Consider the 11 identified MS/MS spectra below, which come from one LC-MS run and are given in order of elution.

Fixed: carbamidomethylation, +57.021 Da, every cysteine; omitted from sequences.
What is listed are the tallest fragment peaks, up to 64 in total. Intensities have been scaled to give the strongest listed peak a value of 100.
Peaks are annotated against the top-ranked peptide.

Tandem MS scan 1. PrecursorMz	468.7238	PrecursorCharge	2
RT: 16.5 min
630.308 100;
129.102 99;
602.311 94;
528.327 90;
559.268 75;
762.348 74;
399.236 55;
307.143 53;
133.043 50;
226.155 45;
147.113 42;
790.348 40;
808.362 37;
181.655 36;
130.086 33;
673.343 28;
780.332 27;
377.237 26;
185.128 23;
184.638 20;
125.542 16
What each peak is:
- 129.102: y1-H2O
- 130.086: y1-NH3
- 133.043: imm. C(cam)
- 147.113: y1
- 307.143: y2
- 399.236: b3
- 559.268: b4
- 602.311: a5
- 630.308: b5
- 780.332: y6
- 790.348: b6
Best candidate: RIECACK [near certain]
Calculated monoisotopic mass: 935.4317 Da | Precursor mass error: +1.4 ppm | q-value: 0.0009 | Protein's organism: Mycobacterium tuberculosis | Observed mass: 935.433 Da

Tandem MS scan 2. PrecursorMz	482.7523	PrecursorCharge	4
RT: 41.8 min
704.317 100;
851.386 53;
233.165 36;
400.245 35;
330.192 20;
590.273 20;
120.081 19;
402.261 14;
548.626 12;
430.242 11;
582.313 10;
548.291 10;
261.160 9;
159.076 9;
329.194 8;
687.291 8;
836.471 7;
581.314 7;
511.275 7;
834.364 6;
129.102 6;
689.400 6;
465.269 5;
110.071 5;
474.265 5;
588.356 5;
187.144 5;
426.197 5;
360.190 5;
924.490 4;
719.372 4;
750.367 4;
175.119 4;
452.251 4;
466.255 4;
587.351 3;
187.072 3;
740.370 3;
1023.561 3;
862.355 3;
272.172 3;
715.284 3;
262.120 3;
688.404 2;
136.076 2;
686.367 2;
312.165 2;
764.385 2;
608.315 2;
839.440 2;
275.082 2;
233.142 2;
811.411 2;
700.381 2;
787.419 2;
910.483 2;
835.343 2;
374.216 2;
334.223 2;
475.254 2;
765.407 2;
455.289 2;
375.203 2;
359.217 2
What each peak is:
- 110.071: imm. H
- 159.076: a2
- 175.119: y1
- 187.072: b2
- 360.190: y6^2+
- 374.216: y3
- 452.251: y8^2+
- 511.275: y4
- 548.291: y15^3+
- 548.626: y15^3+ M+1
- 581.314: y16^3+
- 582.313: y5
- 719.372: y6
- 811.411: b8
- 910.483: b9
Best candidate: DAVSNARPVDALHAHQAR [very likely]
Calculated monoisotopic mass: 1926.9773 Da | Precursor mass error: +1.5 ppm | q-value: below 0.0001 | Protein's organism: Mycobacterium tuberculosis | Observed mass: 1926.980 Da
Likely interfering peptide: IFNCTGPR, 2+, precursor 482.74. Ions: b2 261.160, y2 272.172, y3 329.194, b3 375.203, y4 430.242, y5 590.273, y6 704.317, y7 851.386

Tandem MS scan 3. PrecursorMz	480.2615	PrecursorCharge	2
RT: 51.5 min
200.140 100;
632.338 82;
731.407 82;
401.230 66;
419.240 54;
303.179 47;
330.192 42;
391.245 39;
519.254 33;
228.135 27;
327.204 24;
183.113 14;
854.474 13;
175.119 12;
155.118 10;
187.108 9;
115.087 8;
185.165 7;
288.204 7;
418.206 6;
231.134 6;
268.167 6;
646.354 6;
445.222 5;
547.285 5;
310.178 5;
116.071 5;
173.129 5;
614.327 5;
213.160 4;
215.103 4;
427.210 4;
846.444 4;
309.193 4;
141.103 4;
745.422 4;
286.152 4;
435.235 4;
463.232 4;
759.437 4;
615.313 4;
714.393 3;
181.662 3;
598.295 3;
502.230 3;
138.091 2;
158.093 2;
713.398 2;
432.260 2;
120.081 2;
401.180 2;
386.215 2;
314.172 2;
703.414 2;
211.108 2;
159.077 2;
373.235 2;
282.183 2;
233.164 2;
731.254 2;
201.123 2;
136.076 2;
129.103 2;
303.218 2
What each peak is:
- 158.093: y1-NH3
- 175.119: y1
- 187.108: a2
- 215.103: b2
- 288.204: y2
- 314.172: b3
- 547.285: y5
- 646.354: y6
- 745.422: y7
Best candidate: DVVVGSDLR [very likely]
Calculated monoisotopic mass: 958.5084 Da | Precursor mass error: +0.1 ppm | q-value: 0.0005 | Protein's organism: Mycobacterium tuberculosis | Observed mass: 958.508 Da
Likely interfering peptide: NLVLTDGAR, 2+, precursor 479.77. Ions: b2 228.135, y3 303.179, b3 327.204, y4 418.206, y5 519.254, y6 632.338, y7 731.407

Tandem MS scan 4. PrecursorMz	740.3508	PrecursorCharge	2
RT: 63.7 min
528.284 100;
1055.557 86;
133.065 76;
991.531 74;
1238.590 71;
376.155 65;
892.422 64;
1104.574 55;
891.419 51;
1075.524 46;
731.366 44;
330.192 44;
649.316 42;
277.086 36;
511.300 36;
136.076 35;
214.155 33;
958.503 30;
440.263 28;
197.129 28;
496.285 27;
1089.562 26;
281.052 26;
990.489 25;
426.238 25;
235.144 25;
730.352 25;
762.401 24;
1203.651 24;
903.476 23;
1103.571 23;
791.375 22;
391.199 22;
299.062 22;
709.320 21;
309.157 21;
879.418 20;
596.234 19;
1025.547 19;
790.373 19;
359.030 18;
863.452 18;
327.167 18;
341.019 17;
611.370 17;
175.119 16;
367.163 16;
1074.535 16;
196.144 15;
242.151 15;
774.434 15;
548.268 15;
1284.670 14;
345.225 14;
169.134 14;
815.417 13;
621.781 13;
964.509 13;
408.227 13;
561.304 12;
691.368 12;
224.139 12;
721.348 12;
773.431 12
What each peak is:
- 175.119: y1
- 596.234: y5
- 709.320: y6
- 791.375: y7-NH3
- 879.418: y8
- 1089.562: y10
Best candidate: SSSEPIAVIGM(ox)GCR [very likely]
Calculated monoisotopic mass: 1478.6857 Da | Precursor mass error: +0.9 ppm | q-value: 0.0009 | Protein's organism: Mycobacterium tuberculosis | Observed mass: 1478.687 Da
Likely interfering peptide: VPAGTPPITPEM(ox)VR, 2+, precursor 740.90. Ions: b2 197.129, b5 426.238, y8 958.503, y9 1055.557, y12 1284.670

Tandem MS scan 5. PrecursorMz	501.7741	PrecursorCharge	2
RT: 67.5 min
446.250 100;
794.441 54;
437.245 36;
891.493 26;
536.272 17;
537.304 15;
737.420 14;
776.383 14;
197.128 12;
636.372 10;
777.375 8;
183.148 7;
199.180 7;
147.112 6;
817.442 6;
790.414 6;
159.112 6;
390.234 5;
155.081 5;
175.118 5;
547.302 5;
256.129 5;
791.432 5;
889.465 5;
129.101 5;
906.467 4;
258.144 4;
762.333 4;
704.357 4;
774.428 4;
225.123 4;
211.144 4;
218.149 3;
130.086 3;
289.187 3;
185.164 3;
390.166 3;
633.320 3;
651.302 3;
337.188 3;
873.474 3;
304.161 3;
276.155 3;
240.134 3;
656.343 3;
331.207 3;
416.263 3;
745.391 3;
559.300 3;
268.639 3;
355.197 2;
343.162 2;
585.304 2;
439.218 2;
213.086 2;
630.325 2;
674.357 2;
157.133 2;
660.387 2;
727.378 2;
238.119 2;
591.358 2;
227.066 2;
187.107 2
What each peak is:
- 175.118: y1
- 343.162: b3
- 416.263: y4
- 439.218: b4-NH3
- 547.302: y5
- 660.387: y6
- 774.428: y7
- 889.465: y8
Best candidate: LDNLMAVAR [very likely]
Calculated monoisotopic mass: 1001.5328 Da | Precursor mass error: +0.8 ppm | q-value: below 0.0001 | Protein's organism: Mycobacterium tuberculosis | Observed mass: 1001.534 Da

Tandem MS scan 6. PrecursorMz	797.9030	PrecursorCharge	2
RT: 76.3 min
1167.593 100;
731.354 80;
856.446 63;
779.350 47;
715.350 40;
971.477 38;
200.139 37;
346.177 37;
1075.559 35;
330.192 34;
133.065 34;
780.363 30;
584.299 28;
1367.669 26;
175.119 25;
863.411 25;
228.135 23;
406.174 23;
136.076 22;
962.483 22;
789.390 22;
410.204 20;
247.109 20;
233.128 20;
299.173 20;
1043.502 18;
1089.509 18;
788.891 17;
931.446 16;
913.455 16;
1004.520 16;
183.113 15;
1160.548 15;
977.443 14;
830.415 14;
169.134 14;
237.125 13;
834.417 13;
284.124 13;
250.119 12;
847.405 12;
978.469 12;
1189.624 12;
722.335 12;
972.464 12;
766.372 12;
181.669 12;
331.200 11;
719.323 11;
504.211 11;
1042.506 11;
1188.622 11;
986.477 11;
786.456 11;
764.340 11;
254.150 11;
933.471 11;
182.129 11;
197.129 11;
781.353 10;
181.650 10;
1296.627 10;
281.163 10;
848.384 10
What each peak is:
- 175.119: y1
- 200.139: a2
- 228.135: b2
- 281.163: b3-H2O
- 299.173: b3
- 410.204: b4-H2O
- 584.299: y11^2+
- 722.335: b7-NH3
- 779.350: b8-NH3
- 788.891: parent-H2O^2+
- 789.390: parent-NH3^2+
- 856.446: y8
- 971.477: y9
- 1167.593: y11
- 1296.627: y12
- 1367.669: y13
Best candidate: QVAEPVDGPWANGVR [very likely]
Calculated monoisotopic mass: 1593.7900 Da | Precursor mass error: +0.9 ppm | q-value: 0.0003 | Protein's organism: Mycobacterium tuberculosis | Observed mass: 1593.791 Da

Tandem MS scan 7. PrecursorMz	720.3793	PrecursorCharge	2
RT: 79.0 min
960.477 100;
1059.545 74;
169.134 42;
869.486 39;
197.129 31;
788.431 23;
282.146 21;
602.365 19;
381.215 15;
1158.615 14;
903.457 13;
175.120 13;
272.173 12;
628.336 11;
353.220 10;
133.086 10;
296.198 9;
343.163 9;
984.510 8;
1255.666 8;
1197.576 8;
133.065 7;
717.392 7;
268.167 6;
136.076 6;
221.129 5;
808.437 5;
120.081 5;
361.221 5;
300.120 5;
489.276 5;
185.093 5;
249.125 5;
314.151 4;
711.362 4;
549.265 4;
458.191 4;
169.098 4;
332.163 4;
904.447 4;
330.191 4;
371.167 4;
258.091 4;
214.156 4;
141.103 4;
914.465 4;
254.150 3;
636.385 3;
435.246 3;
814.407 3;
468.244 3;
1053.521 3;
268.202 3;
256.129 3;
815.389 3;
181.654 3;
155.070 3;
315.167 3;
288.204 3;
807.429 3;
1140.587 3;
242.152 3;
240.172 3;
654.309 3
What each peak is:
- 141.103: internal AP-CO
- 169.098: internal AP
- 169.134: internal PV-CO
- 175.120: y1
- 185.093: b2
- 197.129: internal PV
- 214.156: internal LQ-CO
- 242.152: internal LQ
- 254.150: a3
- 268.167: internal APV
- 282.146: b3
- 296.198: internal PVV
- 315.167: internal QSV
- 343.163: internal VGDA
- 353.220: a4
- 361.221: y3
- 381.215: b4
- 468.244: internal PVVGD
- 489.276: y4
- 602.365: y5
- 628.336: y12^2+
- 717.392: y6
- 788.431: y7
- 903.457: y8
- 960.477: y9
- 1059.545: y10
- 1158.615: y11
- 1255.666: y12
Best candidate: (ac)-AAPVVGDADLQSVR [near certain]
Calculated monoisotopic mass: 1438.7416 Da | Precursor mass error: +1.7 ppm | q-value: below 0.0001 | Protein's organism: Mycobacterium tuberculosis | Observed mass: 1438.744 Da

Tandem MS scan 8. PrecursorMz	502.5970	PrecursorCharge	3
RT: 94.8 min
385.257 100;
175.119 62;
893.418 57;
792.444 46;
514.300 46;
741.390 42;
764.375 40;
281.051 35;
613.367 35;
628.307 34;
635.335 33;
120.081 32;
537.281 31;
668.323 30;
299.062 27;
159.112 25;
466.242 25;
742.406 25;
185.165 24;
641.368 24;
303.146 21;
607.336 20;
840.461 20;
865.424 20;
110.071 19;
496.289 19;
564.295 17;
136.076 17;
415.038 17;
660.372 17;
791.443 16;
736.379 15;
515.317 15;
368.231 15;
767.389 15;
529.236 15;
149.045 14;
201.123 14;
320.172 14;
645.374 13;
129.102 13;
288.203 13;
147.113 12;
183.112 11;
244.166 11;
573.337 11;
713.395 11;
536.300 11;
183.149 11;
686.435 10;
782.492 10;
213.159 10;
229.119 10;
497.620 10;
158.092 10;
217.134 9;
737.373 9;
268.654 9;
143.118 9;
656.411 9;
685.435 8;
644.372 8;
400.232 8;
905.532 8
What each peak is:
- 120.081: imm. F
- 136.076: imm. Y
- 158.092: y1-NH3
- 175.119: y1
- 201.123: internal EV-CO
- 229.119: internal EV
- 288.203: y2
- 303.146: b2-NH3
- 320.172: b2
- 368.231: y3-NH3
- 385.257: y3
- 496.289: y4-H2O
- 514.300: y4
- 536.300: a4
- 564.295: b4
- 607.336: a5
- 613.367: y5
- 635.335: b5
- 736.379: a6
- 742.406: y6
- 764.375: b6
- 865.424: a7
- 893.418: b7
Best candidate: YRPFAEEVEPIR [near certain]
Calculated monoisotopic mass: 1504.7674 Da | Precursor mass error: +1.2 ppm | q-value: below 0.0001 | Protein's organism: Mycobacterium tuberculosis | Observed mass: 1504.769 Da

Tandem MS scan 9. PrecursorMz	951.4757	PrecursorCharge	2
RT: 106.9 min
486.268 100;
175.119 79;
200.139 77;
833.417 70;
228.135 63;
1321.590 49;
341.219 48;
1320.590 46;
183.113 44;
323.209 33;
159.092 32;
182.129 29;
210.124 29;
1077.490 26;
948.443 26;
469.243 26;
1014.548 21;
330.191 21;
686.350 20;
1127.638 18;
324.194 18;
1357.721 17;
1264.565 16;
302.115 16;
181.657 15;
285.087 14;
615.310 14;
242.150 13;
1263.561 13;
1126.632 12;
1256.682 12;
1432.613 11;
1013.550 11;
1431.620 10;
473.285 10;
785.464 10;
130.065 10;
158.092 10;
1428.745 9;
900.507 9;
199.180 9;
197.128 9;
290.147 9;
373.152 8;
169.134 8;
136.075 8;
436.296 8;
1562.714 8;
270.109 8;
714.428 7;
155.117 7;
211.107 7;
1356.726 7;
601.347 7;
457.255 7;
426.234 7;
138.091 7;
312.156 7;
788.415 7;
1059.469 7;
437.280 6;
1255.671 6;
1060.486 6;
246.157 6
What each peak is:
- 158.092: y1-NH3
- 159.092: imm. W
- 169.134: internal PV-CO
- 175.119: y1
- 197.128: internal PV
- 200.139: a2
- 210.124: b2-H2O
- 211.107: b2-NH3
- 228.135: b2
- 242.150: internal LQ
- 290.147: y2
- 312.156: internal PVD
- 323.209: b3-H2O
- 324.194: b3-NH3
- 341.219: b3
- 436.296: b4-H2O
- 437.280: b4-NH3
- 469.243: y4-NH3
- 486.268: y4
- 615.310: y5
- 686.350: y6
- 833.417: y7
- 948.443: y8
- 1059.469: y9-H2O
- 1077.490: y9
- 1263.561: y10
- 1264.565: y10 M+1
- 1320.590: y11
- 1321.590: y11 M+1
- 1431.620: y12-NH3
- 1432.613: y12-NH3 M+1
Best candidate: QVLLQGWEDFAEPVDR [near certain]
Calculated monoisotopic mass: 1900.9319 Da | Precursor mass error: +2.6 ppm | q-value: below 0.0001 | Protein's organism: Mycobacterium tuberculosis | Observed mass: 1900.937 Da
Likely interfering peptide: WDATATELNNALQNLAR, 2+, precursor 950.98. Ions: y2 246.157, b2 302.115, b3 373.152, y4 473.285, y5 601.347, y6 714.428, y7 785.464, y9 1013.550, y10 1126.632, y11 1255.671, y12 1356.726

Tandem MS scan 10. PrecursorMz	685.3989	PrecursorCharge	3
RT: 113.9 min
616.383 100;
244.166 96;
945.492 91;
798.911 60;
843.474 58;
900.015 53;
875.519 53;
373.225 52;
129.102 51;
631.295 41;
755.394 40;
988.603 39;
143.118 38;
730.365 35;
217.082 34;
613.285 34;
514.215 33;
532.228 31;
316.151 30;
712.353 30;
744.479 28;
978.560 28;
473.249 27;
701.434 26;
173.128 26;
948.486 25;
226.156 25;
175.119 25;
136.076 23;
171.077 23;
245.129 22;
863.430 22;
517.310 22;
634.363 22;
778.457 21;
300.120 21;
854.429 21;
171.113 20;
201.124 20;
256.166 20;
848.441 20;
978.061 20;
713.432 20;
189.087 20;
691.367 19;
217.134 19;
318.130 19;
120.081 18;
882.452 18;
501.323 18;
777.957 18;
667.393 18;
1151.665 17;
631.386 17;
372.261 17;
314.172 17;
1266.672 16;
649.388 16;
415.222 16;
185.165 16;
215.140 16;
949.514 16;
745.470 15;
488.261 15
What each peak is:
- 129.102: a2
- 175.119: y1
- 256.166: b3
- 517.310: y5
- 701.434: y7
- 713.432: y14^2+
- 777.957: y15^2+
- 778.457: y15^2+ M+1
- 843.474: y16^2+
- 900.015: y17^2+
- 978.061: y19^2+
- 978.560: y19^2+ M+1
Best candidate: VGVLMETRPSALVAIAALSR [very likely]
Calculated monoisotopic mass: 2053.1718 Da | Precursor mass error: +1.5 ppm | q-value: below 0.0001 | Protein's organism: Mycobacterium tuberculosis | Observed mass: 2053.175 Da

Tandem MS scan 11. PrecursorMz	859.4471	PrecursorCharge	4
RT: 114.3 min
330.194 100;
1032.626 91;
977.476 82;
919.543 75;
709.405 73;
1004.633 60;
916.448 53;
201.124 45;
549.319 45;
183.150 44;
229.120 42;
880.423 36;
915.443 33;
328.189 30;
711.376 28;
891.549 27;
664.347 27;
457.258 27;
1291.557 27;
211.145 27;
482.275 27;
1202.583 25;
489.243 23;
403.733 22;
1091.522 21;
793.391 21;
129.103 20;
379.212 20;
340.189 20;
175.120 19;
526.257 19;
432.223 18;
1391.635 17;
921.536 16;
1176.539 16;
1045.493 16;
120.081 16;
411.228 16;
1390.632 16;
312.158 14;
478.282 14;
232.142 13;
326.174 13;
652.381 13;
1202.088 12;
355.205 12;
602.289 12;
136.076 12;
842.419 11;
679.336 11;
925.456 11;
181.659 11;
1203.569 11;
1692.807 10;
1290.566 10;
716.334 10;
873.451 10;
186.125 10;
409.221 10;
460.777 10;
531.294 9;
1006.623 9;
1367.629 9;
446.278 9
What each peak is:
- 120.081: imm. F
- 175.120: y1
- 183.150: internal LP-CO
- 186.125: internal GK
- 201.124: internal ID-CO
- 211.145: internal LP
- 229.120: internal ID
- 232.142: y2
- 326.174: internal LPD
- 340.189: internal PLE
- 355.205: b7^2+
- 379.212: y3
- 403.733: b8^2+
- 411.228: internal PLEA
- 478.282: y4
- 482.275: b4
- 489.243: y9^2+
- 526.257: internal PLEAD
- 549.319: y5
- 602.289: internal PIDFE
- 652.381: b6
- 664.347: y6
- 709.405: b7
- 716.334: internal PIDFEN
- 793.391: y7
- 880.423: y8
- 891.549: a9
- 919.543: b9
- 977.476: y9
- 1004.633: a10
- 1032.626: b10
- 1091.522: y10
- 1202.088: y22^2+
- 1202.583: y22^2+ M+1
- 1367.629: y12
- 1692.807: y15
Best candidate: RLPDGLGPLLPLEADGKPIDFENPSEDAVFGR [near certain]
Calculated monoisotopic mass: 3433.7518 Da | Precursor mass error: +2.2 ppm | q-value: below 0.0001 | Protein's organism: Mycobacterium tuberculosis | Observed mass: 3433.759 Da

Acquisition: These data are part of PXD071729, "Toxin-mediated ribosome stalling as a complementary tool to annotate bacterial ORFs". The specimen is from Mycobacterium tuberculosis H37Rv. The proteins had been digested by trypsin. The instrument was Orbitrap Eclipse.